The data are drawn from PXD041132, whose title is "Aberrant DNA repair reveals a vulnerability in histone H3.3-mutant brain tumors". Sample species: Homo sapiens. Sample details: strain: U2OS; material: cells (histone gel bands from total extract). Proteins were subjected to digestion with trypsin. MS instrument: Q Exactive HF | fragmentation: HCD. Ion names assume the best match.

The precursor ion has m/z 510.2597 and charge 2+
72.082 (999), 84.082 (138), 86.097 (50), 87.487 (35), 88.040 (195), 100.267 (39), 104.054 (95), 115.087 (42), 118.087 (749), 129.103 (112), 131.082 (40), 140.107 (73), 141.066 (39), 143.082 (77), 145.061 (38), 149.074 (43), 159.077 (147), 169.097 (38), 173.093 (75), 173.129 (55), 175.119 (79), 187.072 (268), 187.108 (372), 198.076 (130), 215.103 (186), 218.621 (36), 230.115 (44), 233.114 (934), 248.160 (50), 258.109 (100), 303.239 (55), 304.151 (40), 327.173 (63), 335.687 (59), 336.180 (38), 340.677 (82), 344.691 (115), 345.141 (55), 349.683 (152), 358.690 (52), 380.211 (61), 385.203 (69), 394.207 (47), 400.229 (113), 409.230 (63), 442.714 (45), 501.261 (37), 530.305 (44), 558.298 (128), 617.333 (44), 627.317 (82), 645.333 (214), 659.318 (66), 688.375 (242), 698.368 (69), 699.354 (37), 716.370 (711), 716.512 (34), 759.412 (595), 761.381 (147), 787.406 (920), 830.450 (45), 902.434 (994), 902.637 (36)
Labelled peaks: 72.082 immonium V; 88.040 immonium D; 115.087 internal AA-CO; 118.087 y1; 131.082 internal GT-CO; 141.066 internal GT-H2O; 143.082 internal AA; 145.061 b2; 159.077 internal GT; 169.097 internal SV-H2O; 187.072 internal AD; 187.108 internal SV; 215.103 y2-H2O; 230.115 internal SAA; 233.114 y2; 258.109 internal AAD; 304.151 y3; 345.141 internal SAAD; 349.683 b8-H2O++; 358.690 b8++; 385.203 b9-H2O++; 394.207 b9++; 400.229 b4; 442.714 b10-H2O++; 530.305 a6; 558.298 b6; 617.333 a7; 627.317 b7-H2O; 645.333 b7; 688.375 a8; 716.370 b8; 759.412 a9; 787.406 b9; 902.434 b10
Interpretation: GSVRGTSAADV (confidence 99%)
Modified residues: none
Chemical formula: C40H70N14O17
Explained intensity: 81%
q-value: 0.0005
Organism: Homo sapiens